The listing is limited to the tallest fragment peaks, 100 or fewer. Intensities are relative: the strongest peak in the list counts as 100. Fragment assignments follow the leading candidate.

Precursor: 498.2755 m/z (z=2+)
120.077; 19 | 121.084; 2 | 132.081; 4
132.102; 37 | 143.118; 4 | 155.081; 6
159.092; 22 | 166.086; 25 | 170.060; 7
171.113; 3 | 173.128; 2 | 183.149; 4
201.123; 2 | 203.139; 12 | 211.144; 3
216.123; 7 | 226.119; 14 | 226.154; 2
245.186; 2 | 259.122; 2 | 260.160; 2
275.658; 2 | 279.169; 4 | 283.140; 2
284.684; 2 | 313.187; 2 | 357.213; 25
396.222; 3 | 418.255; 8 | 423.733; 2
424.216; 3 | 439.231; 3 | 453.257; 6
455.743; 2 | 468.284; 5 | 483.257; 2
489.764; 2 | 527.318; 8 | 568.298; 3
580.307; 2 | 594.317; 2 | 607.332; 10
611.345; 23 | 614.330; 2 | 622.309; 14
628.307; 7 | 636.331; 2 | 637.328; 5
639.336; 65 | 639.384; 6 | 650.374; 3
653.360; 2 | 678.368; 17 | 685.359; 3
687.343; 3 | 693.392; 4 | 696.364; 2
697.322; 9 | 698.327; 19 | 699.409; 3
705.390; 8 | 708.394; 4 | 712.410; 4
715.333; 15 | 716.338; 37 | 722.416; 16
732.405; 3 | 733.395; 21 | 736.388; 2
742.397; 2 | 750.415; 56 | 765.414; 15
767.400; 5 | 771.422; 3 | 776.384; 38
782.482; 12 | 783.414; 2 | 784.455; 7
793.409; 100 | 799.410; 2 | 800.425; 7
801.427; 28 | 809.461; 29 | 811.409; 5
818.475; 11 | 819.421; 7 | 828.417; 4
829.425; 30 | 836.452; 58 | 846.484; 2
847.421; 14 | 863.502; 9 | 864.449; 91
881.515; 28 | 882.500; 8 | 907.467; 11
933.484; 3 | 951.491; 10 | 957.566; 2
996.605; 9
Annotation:
132.102	y1
203.139	y2
260.160	y3
357.213	y4
712.410	y8
809.461	y9
568.298	b5
639.336	b6
736.388	b7
793.409	b8
864.449	b9
622.309	b6-NH3
776.384	b8-NH3
847.421	b9-NH3
424.216	b9-NH3²⁺
611.345	a6
708.394	a7
765.414	a8
836.452	a9
489.764	precursor-NH3²⁺
226.119	int GAP
283.140	int GAPG
453.257	int PRAGA
159.092	W immonium
Best match: WPRAGAPGAL (0.99)
PTMs: none | Monoisotopic mass: 994.5348 Da | Explained intensity: 49% | Backbone bonds with an ion: 7 of 9 | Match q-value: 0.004 | Protein: Transcription factor E2-alpha (TCF3, P15923) | Taxon: Homo sapiens | Residues the ladder does not order: R3-G5
Another precursor seems to contribute: LPKEPQGII, charge 2, m/z 497.80; its peaks: b2 211.144, y2 245.186, b4 468.284, y5 527.318, b6 693.392, b7 750.415, y7 784.455, b8 863.502

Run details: Sample: Homo sapiens. Enzyme: none (no digestion step). Acquired on Q Exactive.